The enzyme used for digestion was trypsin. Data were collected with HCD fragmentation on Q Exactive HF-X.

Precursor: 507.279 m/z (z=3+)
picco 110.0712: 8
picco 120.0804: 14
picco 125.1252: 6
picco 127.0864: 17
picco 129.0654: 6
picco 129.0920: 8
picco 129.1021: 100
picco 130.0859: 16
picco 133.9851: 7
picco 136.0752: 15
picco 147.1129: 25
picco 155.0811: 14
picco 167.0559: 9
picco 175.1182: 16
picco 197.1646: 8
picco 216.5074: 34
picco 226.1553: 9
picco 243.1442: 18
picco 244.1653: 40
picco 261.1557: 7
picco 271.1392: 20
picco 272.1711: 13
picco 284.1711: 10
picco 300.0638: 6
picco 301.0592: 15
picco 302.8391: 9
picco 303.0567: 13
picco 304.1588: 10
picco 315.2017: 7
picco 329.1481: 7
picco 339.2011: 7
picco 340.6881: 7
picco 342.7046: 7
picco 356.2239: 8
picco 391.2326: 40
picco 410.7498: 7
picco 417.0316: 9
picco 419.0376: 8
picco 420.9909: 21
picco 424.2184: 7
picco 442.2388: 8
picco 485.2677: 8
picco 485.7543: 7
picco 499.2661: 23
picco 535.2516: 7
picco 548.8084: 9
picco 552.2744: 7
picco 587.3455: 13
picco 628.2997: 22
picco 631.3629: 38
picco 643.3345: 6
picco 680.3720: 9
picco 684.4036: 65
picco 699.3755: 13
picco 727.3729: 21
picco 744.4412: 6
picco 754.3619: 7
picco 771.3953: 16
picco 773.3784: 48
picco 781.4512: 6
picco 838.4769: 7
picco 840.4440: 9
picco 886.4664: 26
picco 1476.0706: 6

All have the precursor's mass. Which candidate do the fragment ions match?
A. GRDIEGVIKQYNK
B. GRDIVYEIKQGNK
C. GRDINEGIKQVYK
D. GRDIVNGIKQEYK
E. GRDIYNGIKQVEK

The answer is GRDIEGVIKQYNK, option A. Looking at matched b and y ions, we get 11 for A, 3 for B, 2 for C, 2 for D and 2 for E.

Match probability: 99%
Assigned peaks: y1-18 129.1021, y1-17 130.0859, imm(Y) 136.0752, y1 147.1129, y2-18 243.1442, y2 261.1557, y5^2 340.6881, y3 424.2184, b4 442.2388, y4-17 535.2516, b10^2 548.8084, y4 552.2744, b6 628.2997, y5 680.3720, a7 699.3755, b7 727.3729, b8 840.4440
Probably co-isolated: KLNESQAPK [z=2] - y2 244.1653, y3 315.2017, b4 485.2677, b7 771.3953, y7 773.3784, y8 886.4664